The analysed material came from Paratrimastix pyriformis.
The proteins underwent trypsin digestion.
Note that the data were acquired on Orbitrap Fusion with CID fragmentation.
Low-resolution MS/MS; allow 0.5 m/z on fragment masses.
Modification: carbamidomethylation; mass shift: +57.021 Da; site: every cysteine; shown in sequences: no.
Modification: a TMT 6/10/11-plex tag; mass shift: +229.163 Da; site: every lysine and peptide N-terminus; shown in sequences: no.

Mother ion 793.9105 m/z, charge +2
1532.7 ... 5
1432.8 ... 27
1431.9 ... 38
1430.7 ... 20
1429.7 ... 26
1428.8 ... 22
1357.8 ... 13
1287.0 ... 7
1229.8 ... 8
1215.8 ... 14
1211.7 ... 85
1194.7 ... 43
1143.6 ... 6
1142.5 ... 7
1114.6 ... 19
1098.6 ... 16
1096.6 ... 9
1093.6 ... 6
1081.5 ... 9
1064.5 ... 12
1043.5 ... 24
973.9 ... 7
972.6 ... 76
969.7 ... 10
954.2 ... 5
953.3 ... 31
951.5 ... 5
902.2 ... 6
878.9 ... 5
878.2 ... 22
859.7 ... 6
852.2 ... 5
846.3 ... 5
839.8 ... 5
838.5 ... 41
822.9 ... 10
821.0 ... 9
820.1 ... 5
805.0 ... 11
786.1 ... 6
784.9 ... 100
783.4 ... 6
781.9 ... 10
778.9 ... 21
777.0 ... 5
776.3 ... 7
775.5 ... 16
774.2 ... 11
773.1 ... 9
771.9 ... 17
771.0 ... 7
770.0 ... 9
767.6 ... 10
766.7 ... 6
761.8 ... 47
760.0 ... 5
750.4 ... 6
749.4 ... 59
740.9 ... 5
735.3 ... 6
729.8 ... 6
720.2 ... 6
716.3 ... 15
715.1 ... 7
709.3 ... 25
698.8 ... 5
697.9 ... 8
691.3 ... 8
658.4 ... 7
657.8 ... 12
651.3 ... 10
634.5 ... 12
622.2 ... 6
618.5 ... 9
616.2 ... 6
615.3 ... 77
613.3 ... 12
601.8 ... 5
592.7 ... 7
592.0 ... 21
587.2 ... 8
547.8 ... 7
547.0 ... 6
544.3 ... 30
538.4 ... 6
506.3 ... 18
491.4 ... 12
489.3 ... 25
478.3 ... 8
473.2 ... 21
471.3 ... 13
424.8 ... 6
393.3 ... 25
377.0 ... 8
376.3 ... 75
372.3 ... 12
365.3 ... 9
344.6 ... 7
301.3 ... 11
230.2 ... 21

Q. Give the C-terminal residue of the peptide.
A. K, lysine.

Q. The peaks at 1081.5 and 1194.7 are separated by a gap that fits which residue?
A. That is a gap of 113.2, so it matches leucine or isoleucine (L/I) (residue mass 113.1).

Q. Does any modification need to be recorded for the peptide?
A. Nope.

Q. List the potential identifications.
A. YLQDESMDK [99%]

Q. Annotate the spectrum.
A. 784.9 p-H2O 2+, 1211.7 b8, 376.3 y1, 749.4 b4, 1194.7 y8, 838.5 y5, 953.3 y6, 709.3 y4, 393.3 b1, 473.2 y2-H2O, 506.3 b2, 634.5 b3, 1064.5 y7-NH3, 491.4 y2, 365.3 a1, 1081.5 y7, 1096.6 b7, 478.3 a2, 691.3 y4-H2O, 750.4 b4 iso1, 622.2 y3, 954.2 y6 iso1

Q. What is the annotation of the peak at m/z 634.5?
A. The peak at m/z 634.5 belongs to b3, i.e. the first 3 residues (YLQ), charge 1+.

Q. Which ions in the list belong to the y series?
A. y1, y2, y3, y4, y5, y6, y7 and y8.

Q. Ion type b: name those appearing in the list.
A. b1, b2, b3, b4, b7 and b8.